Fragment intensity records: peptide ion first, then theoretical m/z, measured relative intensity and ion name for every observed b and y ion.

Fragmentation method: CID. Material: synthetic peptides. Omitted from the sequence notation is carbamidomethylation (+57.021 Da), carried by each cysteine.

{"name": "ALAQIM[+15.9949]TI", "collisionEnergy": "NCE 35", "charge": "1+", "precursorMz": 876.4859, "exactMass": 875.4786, "ms2": [[256.166, 1, "b3"], [380.185, 11, "y3"], [384.224, 15, "b4"], [493.269, 31, "y4"], [497.308, 65, "b5"], [621.328, 25, "y5"], [644.344, 80, "b6"], [692.365, 43, "y6"], [745.391, 100, "b7"], [805.449, 2, "y7"]]}

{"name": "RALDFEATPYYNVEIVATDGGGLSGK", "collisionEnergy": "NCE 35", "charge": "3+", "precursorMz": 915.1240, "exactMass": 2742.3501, "ms2": [[291.166, 12, "y3"], [404.250, 7, "y4"], [452.730, 2, "b8^2+"], [456.257, 2, "b4"], [461.272, 8, "y5"], [481.251, 1, "y11^2+"], [501.256, 3, "b9^2+"], [518.293, 10, "y6"], [537.793, 4, "y12^2+"], [575.315, 29, "y7"], [582.788, 3, "b10^2+"], [602.314, 5, "y13^2+"], [603.325, 3, "b5"], [651.849, 1, "y14^2+"], [664.320, 8, "b11^2+"], [690.342, 56, "y8"], [708.870, 4, "y15^2+"], [721.341, 8, "b12^2+"], [732.367, 7, "b6"], [770.875, 51, "b13^2+"], [790.402, 9, "y16^2+"], [791.389, 66, "y9"], [803.405, 10, "b7"], [835.396, 56, "b14^2+"], [862.427, 69, "y10"], [871.933, 8, "y17^2+"], [891.938, 100, "b15^2+"], [904.452, 29, "b8"], [920.460, 4, "y18^2+"], [941.473, 76, "b16^2+"], [961.495, 43, "y11"], [970.984, 11, "y19^2+"], [976.991, 38, "b17^2+"], [1001.505, 3, "b9"], [1006.502, 3, "y20^2+"], [1027.515, 47, "b18^2+"], [1071.023, 4, "y21^2+"], [1074.579, 23, "y12"], [1085.029, 39, "b19^2+"], [1113.539, 24, "b20^2+"], [1142.050, 26, "b21^2+"], [1144.558, 6, "y22^2+"], [1164.568, 8, "b10"], [1170.561, 26, "b22^2+"], [1202.071, 3, "y23^2+"], [1203.622, 26, "y13"], [1227.103, 82, "b23^2+"], [1258.613, 2, "y24^2+"], [1270.619, 71, "b24^2+"], [1294.132, 2, "y25^2+"], [1299.130, 6, "b25^2+"], [1302.690, 2, "y14"], [1327.632, 7, "b11"], [1416.733, 2, "y15"], [1441.675, 4, "b12"], [1540.743, 3, "b13"], [1669.786, 4, "b14"], [1782.870, 1, "b15"]]}

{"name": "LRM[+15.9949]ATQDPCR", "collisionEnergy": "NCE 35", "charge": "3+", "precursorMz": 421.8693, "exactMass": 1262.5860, "ms2": [[175.119, 5, "y1"], [216.605, 34, "y3^2+"], [244.636, 9, "b4^2+"], [270.192, 5, "b2"], [274.118, 15, "y4^2+"], [295.160, 38, "b5^2+"], [335.150, 8, "y2"], [338.148, 14, "y5^2+"], [359.189, 68, "b6^2+"], [388.671, 6, "y6^2+"], [432.202, 100, "y3"], [465.229, 1, "b8^2+"], [488.265, 10, "b4"], [497.708, 5, "y8^2+"], [545.244, 5, "b9^2+"], [547.229, 83, "y4"], [575.758, 2, "y9^2+"], [589.313, 23, "b5"], [675.288, 28, "y5"], [717.371, 7, "b6"], [832.398, 10, "b7"]]}

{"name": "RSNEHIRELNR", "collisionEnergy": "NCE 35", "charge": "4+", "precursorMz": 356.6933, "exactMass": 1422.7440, "ms2": [[175.119, 4, "y1"], [244.140, 5, "b2"], [289.162, 9, "y2"], [298.495, 15, "b7^3+"], [312.646, 11, "b5^2+"], [313.182, 49, "y7^3+"], [341.509, 10, "b8^3+"], [344.198, 19, "y5^2+"], [379.204, 2, "b9^3+"], [400.741, 100, "y6^2+"], [402.246, 4, "y3"], [417.218, 9, "b10^3+"], [423.222, 10, "y10^3+"], [469.270, 70, "y7^2+"], [487.226, 21, "b4"], [511.760, 1, "b8^2+"], [531.289, 3, "y4"], [533.791, 4, "y8^2+"], [568.302, 2, "b9^2+"], [590.813, 2, "y9^2+"], [624.285, 2, "b5"], [625.323, 2, "b10^2+"], [634.329, 6, "y10^2+"]]}

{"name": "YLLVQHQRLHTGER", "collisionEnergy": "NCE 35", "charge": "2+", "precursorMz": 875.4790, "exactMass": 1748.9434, "ms2": [[277.155, 39, "b2"], [304.162, 4, "y2"], [361.183, 11, "y3"], [390.239, 39, "b3"], [434.741, 5, "y7^2+"], [441.745, 4, "b7^2+"], [462.231, 36, "y4"], [489.307, 13, "b4"], [498.770, 3, "y8^2+"], [519.796, 5, "b8^2+"], [567.300, 14, "y9^2+"], [576.338, 9, "b9^2+"], [599.290, 72, "y5"], [617.366, 5, "b5"], [631.329, 24, "y10^2+"], [644.867, 14, "b10^2+"], [680.863, 18, "y11^2+"], [695.391, 22, "b11^2+"], [712.374, 74, "y6"], [737.405, 26, "y12^2+"], [754.425, 59, "b6"], [788.423, 51, "b13^2+"], [793.947, 14, "y13^2+"], [868.475, 8, "y7"], [882.483, 16, "b7"], [996.533, 28, "y8"], [1038.584, 74, "b8"], [1133.592, 5, "y9"], [1151.668, 53, "b9"], [1261.651, 13, "y10"], [1288.727, 38, "b10"], [1389.775, 7, "b11"], [1446.796, 11, "b12"], [1575.839, 100, "b13"]]}

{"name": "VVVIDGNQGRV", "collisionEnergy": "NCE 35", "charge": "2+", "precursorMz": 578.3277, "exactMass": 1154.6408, "ms2": [[199.144, 29, "b2"], [274.187, 3, "y2"], [298.213, 45, "b3"], [331.209, 14, "y3"], [373.183, 2, "y7^2+"], [411.297, 24, "b4"], [429.725, 8, "y8^2+"], [459.267, 13, "y4"], [479.259, 76, "y9^2+"], [519.788, 91, "b10^2+"], [526.324, 26, "b5"], [528.793, 8, "y10^2+"], [573.310, 3, "y5"], [630.332, 51, "y6"], [697.388, 7, "b7"], [745.359, 100, "y7"], [825.446, 12, "b8"], [858.443, 78, "y8"], [882.468, 3, "b9"], [957.511, 77, "y9"]]}

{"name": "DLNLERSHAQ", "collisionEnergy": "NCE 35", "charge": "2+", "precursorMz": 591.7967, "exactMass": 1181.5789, "ms2": [[218.114, 5, "y2"], [229.118, 3, "b2"], [343.161, 6, "b3"], [355.172, 3, "y3"], [364.178, 1, "y6^2+"], [414.714, 1, "b7^2+"], [420.720, 4, "y7^2+"], [442.204, 5, "y4"], [456.245, 3, "b4"], [477.741, 26, "y8^2+"], [483.244, 31, "b8^2+"], [518.762, 100, "b9^2+"], [534.283, 28, "y9^2+"], [585.288, 8, "b5"], [598.306, 6, "y5"], [727.348, 17, "y6"], [741.389, 6, "b6"], [828.421, 7, "b7"], [840.432, 10, "y7"], [954.475, 7, "y8"], [965.480, 17, "b8"], [1036.517, 22, "b9"]]}

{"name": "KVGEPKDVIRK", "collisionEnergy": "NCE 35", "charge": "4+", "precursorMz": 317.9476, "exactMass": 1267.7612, "ms2": [[147.113, 1, "y1"], [210.803, 2, "y5^3+"], [258.187, 16, "y4^2+"], [285.852, 100, "y7^3+"], [303.214, 2, "y2"], [347.873, 3, "y9^3+"], [374.893, 6, "b10^3+"], [377.708, 4, "b7^2+"], [379.748, 2, "y6^2+"], [380.896, 16, "y10^3+"], [414.235, 6, "b4"], [416.298, 2, "y3"], [428.274, 2, "y7^2+"], [483.785, 1, "b9^2+"], [521.306, 3, "y9^2+"]]}

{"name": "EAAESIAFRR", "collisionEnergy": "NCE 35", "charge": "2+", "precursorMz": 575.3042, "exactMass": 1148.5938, "ms2": [[175.119, 12, "y1"], [201.087, 13, "b2"], [272.124, 8, "b3"], [331.220, 3, "y2"], [375.224, 69, "y6^2+"], [401.167, 5, "b4"], [439.746, 4, "y7^2+"], [475.264, 11, "y8^2+"], [478.288, 8, "y3"], [488.199, 6, "b5"], [510.783, 100, "y9^2+"], [549.326, 13, "y4"], [662.410, 4, "y5"], [672.320, 1, "b7"], [749.442, 5, "y6"], [975.489, 24, "b9"]]}

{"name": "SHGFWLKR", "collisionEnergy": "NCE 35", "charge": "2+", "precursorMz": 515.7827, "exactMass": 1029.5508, "ms2": [[175.119, 15, "y1"], [225.098, 43, "b2"], [282.120, 8, "b3"], [303.214, 4, "y2"], [403.737, 4, "y6^2+"], [416.298, 8, "y3"], [429.188, 8, "b4"], [472.267, 28, "y7^2+"], [602.377, 15, "y4"], [615.267, 4, "b5"], [728.352, 8, "b6"], [749.446, 15, "y5"], [806.467, 100, "y6"], [856.446, 9, "b7"]]}

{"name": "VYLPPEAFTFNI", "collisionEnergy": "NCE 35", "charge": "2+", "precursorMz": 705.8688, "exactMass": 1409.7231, "ms2": [[246.145, 6, "y2"], [263.139, 25, "b2"], [376.223, 43, "b3"], [393.213, 5, "y3"], [473.276, 3, "b4"], [494.261, 18, "y4"], [570.329, 16, "b5"], [641.329, 47, "y5"], [699.371, 6, "b6"], [770.408, 41, "b7"], [917.477, 30, "b8"], [938.462, 4, "y8"], [1018.524, 12, "b9"], [1035.515, 100, "y9"], [1148.599, 2, "y10"], [1165.593, 10, "b10"], [1279.636, 4, "b11"]]}

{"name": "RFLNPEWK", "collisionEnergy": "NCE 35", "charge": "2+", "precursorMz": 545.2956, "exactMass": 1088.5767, "ms2": [[314.682, 4, "b5^2+"], [333.192, 43, "y2"], [417.261, 3, "b3"], [472.243, 3, "b7^2+"], [531.304, 16, "b4"], [559.287, 7, "y4"], [628.357, 1, "b5"], [757.399, 100, "b6"], [933.483, 2, "y7"], [943.478, 18, "b7"]]}

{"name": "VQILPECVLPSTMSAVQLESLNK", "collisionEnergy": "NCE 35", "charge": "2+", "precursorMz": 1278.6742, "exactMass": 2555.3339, "ms2": [[454.302, 3, "b4"], [461.272, 3, "y4"], [590.314, 3, "y5"], [703.398, 3, "y6"], [704.361, 2, "y13^2+"], [831.457, 7, "y7"], [840.428, 2, "b7"], [930.525, 5, "y8"], [939.497, 14, "b8"], [1001.563, 4, "y9"], [1052.581, 76, "b9"], [1088.595, 8, "y10"], [1108.569, 24, "y20^2+"], [1165.111, 3, "y21^2+"], [1219.635, 5, "y11"], [1236.666, 2, "b11"], [1320.683, 4, "y12"], [1337.713, 1, "b12"], [1407.715, 4, "y13"], [1468.754, 3, "b13"], [1504.768, 100, "y14"], [1617.852, 21, "y15"], [1626.823, 2, "b15"], [1716.920, 4, "y16"], [1725.891, 3, "b16"], [1853.950, 2, "b17"], [1876.951, 3, "y17"]]}

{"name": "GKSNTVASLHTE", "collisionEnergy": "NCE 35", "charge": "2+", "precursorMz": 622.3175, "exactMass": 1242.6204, "ms2": [[186.124, 10, "b2"], [249.108, 20, "y2"], [273.156, 3, "b3"], [386.167, 31, "y3"], [387.199, 12, "b4"], [429.222, 2, "y8^2+"], [486.243, 3, "y9^2+"], [488.246, 10, "b5"], [498.267, 62, "b10^2+"], [499.251, 14, "y4"], [529.759, 6, "y10^2+"], [548.791, 100, "b11^2+"], [586.283, 62, "y5"], [587.315, 62, "b6"], [593.807, 12, "y11^2+"], [657.320, 85, "y6"], [658.352, 52, "b7"], [745.384, 13, "b8"], [756.389, 45, "y7"], [857.436, 27, "y8"], [858.468, 63, "b9"], [971.479, 26, "y9"], [995.527, 44, "b10"], [1058.511, 68, "y10"], [1096.575, 4, "b11"]]}